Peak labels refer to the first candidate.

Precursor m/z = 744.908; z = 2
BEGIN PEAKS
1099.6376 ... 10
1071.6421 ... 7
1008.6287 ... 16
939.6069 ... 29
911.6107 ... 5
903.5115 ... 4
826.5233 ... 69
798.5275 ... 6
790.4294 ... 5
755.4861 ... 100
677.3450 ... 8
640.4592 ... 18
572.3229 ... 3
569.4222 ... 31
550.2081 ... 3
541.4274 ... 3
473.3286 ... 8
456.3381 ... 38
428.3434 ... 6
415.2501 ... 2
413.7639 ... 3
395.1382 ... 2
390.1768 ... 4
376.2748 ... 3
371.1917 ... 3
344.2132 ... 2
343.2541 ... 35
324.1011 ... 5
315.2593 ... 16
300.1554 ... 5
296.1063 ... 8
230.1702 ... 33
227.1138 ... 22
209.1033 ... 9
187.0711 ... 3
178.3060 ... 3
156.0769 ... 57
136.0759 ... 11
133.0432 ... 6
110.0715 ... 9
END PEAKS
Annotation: 156.08 [y1], 227.11 [y2], 390.18 [y3], 550.21 [y4], 343.25 [b1], 456.34 [b2], 569.42 [b3], 640.46 [b4], 755.49 [b5], 826.52 [b6], 939.61 [b7], 1099.64 [b8], 209.10 [y2-H2O], 315.26 [a1], 428.34 [a2], 541.43 [a3], 798.53 [a6], 911.61 [a7], 1071.64 [a8], 187.07 [int(AD)], 296.11 [int(C(cam)Y-CO)], 300.16 [int(LAD)], 324.10 [int(C(cam)Y)], 371.19 [int(LADA)], 395.14 [int(C(cam)YA)], 110.07 [H immonium], 133.04 [C(cam) immonium], 136.08 [Y immonium], 230.17 [intact tag]
Interpretation: (tmt)-LILADALC(cam)YAH
Est. probability: 99%
Formula: C65[13C]4H110N15[15N]O18S
Monoisotopic mass: 1487.8009 Da
Intensity explained: 91%
Bond coverage: 10 of 10
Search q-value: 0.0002
Source protein: Cytosol aminopeptidase (Lap3, Q9CPY7)
Residues: 369-379
Measured neutral mass: 1487.801 Da
Order not fixed by the main ion series: none

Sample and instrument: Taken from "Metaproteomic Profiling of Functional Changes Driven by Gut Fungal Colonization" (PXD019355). The sample is from Mus musculus. Sample conditions: material: jejunal tissue. Digestion protease: trypsin. For these measurements the instrument was Orbitrap Fusion Lumos and fragmentation was done by HCD.